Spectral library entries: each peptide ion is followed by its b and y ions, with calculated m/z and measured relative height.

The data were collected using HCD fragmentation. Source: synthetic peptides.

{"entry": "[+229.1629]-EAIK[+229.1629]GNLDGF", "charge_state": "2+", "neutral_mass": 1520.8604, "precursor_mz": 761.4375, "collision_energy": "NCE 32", "mz": [359.21,430.25,479.31,536.33,543.33,592.87,650.39,678.90,900.59,979.54,1092.63,1163.66], "intensity": [7,6,2,14,5,11,100,10,1,4,2,4], "ann": ["b1","b2","b5++","b6++","b3","b7++","b8++","b9++","b4","y7","y8","y9"]}

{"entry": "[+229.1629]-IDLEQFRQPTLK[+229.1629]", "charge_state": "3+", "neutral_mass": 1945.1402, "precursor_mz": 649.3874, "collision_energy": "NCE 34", "mz": [343.25,344.23,376.28,458.28,486.31,489.36,559.85,566.32,571.37,590.41,623.88,630.35,687.46,700.41,729.40,744.94,785.94,802.45,815.52,828.47,975.53,1131.64], "intensity": [30,13,43,81,4,23,8,74,21,18,58,37,100,48,8,96,12,46,12,27,8,3], "ann": ["b1","y4++","y1","b2","y6++","y2","y7++","b7++","b3","y3","y8++","b8++","y4","b4","b10++","y10++","b11++","y11++","y5","b5","b6","b7"]}

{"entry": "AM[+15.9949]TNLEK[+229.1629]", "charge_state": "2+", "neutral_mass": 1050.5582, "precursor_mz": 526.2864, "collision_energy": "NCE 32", "mz": [219.08,320.13,366.73,376.28,417.25,434.17,490.77,505.32,547.25,618.40,732.45,833.49], "intensity": [36,12,1,64,4,7,3,100,9,46,34,71], "ann": ["b2","b3","y4++","y1","y5++","b4","y6++","y2","b5","y3","y4","y5"]}

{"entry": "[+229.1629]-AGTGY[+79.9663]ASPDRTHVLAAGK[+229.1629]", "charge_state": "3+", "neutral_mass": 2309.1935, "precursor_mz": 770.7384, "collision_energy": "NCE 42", "mz": [301.21,358.23,376.28,433.30,459.28,504.33,516.30,575.37,591.37,643.29,688.46,697.41,740.93,759.33,762.35,787.52,811.88,830.36,917.40,924.58,1025.63,1129.48], "intensity": [63,32,37,62,19,83,23,92,78,20,100,25,8,16,8,46,9,13,15,17,24,12], "ann": ["b1","b2","y1","y2","b3","y3","b4","y4","y9++","b10++","y5","y11++","y12++","b5","b12++","y6","b13++","b6","b7","y7","y8","b9"]}

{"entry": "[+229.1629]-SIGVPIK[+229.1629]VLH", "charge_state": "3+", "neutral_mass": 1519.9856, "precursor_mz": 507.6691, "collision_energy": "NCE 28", "mz": [156.08,269.16,363.25,368.23,430.29,468.32,487.31,577.39,586.38,626.92,683.47,725.49,796.51,838.57,935.62], "intensity": [41,11,2,5,1,17,11,48,35,71,100,4,2,1,3], "ann": ["y1","y2","y4++","y3","b2","y6++","b3","b7++","b4","b8++","b9++","y4","b6","y5","y6"]}

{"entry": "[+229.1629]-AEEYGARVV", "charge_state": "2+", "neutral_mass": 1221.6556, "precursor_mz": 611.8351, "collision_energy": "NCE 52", "mz": [118.09,217.15,301.21,373.26,430.25,444.29,501.31,503.76,559.29,664.38,722.36,779.38,793.42,850.41,922.46], "intensity": [5,10,50,7,74,4,6,1,100,9,21,33,4,6,2], "ann": ["y1","y2","b1","y3","b2","y4","y5","b7++","b3","y6","b4","b5","y7","b6","y8"]}

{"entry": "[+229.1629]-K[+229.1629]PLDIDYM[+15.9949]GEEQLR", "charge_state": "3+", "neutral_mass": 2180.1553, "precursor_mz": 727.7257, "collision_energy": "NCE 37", "mz": [175.12,288.20,294.22,342.74,399.29,416.26,456.80,513.34,545.30,570.86,587.43,652.39,674.35,725.90,731.37,818.94,878.40,883.46,912.59,1041.47,1140.70,1156.49,1269.58,1594.74], "intensity": [16,3,17,2,6,8,100,7,10,75,17,14,3,3,18,2,2,2,5,3,4,1,1,1], "ann": ["y1","y2","b1++","b2++","b3++","y3","b4++","b5++","y4","b6++","b1","b7++","y5","b8++","y6","b10++","y7","b11++","b4","y8","b6","y9","y10","y13"]}

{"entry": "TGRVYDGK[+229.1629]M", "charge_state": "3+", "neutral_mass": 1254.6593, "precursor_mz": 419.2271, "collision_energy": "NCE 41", "mz": [150.06,158.09,159.08,315.18,414.25,507.32,553.81,564.34,577.31,577.81,679.36,692.34,749.36,842.43,941.50], "intensity": [100,3,9,94,23,46,11,64,15,10,20,37,9,5,3], "ann": ["y1","b3++","b2","b3","b4","y2","b8++","y3","b5","y8++","y4","b6","b7","y5","y6"]}

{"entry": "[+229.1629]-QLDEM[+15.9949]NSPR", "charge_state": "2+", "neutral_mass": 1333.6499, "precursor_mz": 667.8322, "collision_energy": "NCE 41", "mz": [175.12,272.17,358.23,359.20,471.31,473.25,586.34,620.28,715.38,749.32,862.42,864.35,976.46,977.44,1063.49], "intensity": [27,34,65,10,26,19,100,2,52,4,5,1,2,2,1], "ann": ["y1","y2","b1","y3","b2","y4","b3","y5","b4","y6","b5","y7","b6","y8","b7"]}

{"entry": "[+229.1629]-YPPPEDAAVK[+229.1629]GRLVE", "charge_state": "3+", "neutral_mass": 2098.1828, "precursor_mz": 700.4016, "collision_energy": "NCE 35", "mz": [148.06,247.13,393.23,465.80,490.29,515.33,516.31,550.85,573.34,586.37,643.89,708.41,756.93,763.93,792.45,805.46,813.43,853.99,928.46,930.59,1029.66,1070.54,1100.70,1171.74,1512.86,1609.91], "intensity": [2,2,100,2,11,3,1,3,4,76,13,3,25,3,1,56,3,100,12,3,2,1,1,3,3,1], "ann": ["y1","y2","b1","y6++","b2","y7++","y4","y8++","y5","y9++","y10++","y11++","y12++","b10++","b11++","y13++","b5","y14++","b6","y6","y7","b8","y8","y9","y12","y13"]}

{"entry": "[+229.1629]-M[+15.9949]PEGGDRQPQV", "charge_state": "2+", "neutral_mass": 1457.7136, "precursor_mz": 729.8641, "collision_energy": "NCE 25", "mz": [246.14,343.20,377.21,471.26,494.74,541.76,558.77,603.30,607.30,627.36,671.32,742.38,832.37,856.43,988.47,1082.52], "intensity": [2,27,100,7,7,4,32,18,3,54,26,3,36,24,7,97], "ann": ["y2","y3","b1","y4","b7++","y10++","b8++","b3","b9++","y5","b10++","y6","b6","y8","b7","y10"]}